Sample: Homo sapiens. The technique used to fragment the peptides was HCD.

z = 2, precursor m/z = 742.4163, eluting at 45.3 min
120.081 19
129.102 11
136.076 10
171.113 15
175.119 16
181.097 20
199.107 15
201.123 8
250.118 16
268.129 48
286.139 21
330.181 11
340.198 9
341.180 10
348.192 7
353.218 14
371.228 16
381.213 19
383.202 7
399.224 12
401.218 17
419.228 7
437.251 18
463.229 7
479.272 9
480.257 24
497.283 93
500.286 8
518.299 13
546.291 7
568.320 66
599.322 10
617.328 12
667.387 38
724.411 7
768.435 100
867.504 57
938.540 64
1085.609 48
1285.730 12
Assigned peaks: 120.08 -> F immonium | 171.11 -> a2 | 175.12 -> y1 | 181.10 -> b2-H2O | 199.11 -> b2 | 201.12 -> internal SL | 268.13 -> b3-H2O | 286.14 -> b3 | 330.18 -> internal SLF-H2O | 348.19 -> internal SLF | 371.23 -> a4 | 381.21 -> b4-H2O | 383.20 -> y4-NH3 | 399.22 -> b4 | 419.23 -> internal SLFA | 480.26 -> y5-NH3 | 497.28 -> y5 | 518.30 -> a5 | 546.29 -> b5 | 568.32 -> y6 | 599.32 -> b6-H2O | 617.33 -> b6 | 667.39 -> y7 | 768.44 -> y8 | 867.50 -> y9 | 938.54 -> y10 | 1085.61 -> y11 | 1285.73 -> y13
Hits:
* PTSLFAVTVAPPGAR (secure, 99%)
Modifications: none
Elemental formula: C68H110N18O19
Explained intensity: 85%
Bond coverage: 10 of 14
From protein: Heterogeneous nuclear ribonucleoprotein U (HNRNPU, Q00839)
Residues whose order the peaks leave open: P1-T2, P11-A14